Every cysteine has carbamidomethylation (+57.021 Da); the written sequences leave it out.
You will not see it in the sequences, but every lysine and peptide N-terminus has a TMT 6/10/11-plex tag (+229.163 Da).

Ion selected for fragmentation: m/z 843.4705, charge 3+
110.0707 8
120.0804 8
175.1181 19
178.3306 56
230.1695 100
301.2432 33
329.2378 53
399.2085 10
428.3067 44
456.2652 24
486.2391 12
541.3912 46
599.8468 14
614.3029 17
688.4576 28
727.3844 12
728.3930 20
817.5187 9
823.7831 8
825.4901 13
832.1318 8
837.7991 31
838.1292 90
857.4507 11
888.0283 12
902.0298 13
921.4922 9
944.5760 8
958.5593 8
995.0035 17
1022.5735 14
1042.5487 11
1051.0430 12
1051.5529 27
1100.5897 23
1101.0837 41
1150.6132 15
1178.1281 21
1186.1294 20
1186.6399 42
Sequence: VVIFQQEQENKIQSHSR
Assignment confidence: 0.99
Calculated mass: 2527.3913 Da
Precursor error: -0.6 ppm
Taxon: Homo sapiens
Measured neutral mass: 2527.390 Da
Stretches of unproven order: Q8-E9, N10-K11, H15-S16
Ions assigned:
imm H	110.0707
imm F	120.0804
y1+	175.1181
intact tag	230.1695
a1+	301.2432
b1+	329.2378
y3+	399.2085
b2+	428.3067
y4+	486.2391
b3+	541.3912
y8++	599.8468
y5+	614.3029
b4+	688.4576
y6+	727.3844
y10++	728.3930
precursor-NH3+++	837.7991
b6+	944.5760
y15-NH3++	1042.5487
y15++	1051.0430
y15++ isotope	1051.5529
y16++	1100.5897
y16++ isotope	1101.0837

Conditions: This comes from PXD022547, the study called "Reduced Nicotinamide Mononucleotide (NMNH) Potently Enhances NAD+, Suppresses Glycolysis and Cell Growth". Sample from Homo sapiens. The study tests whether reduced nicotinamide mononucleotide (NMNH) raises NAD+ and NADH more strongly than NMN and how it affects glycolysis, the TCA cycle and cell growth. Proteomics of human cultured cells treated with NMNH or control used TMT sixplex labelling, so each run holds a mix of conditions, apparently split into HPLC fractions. Recorded for this sample: material: cultured cells. Protease used: trypsin. Precursors were fragmented using HCD; instrument: Orbitrap Fusion Lumos.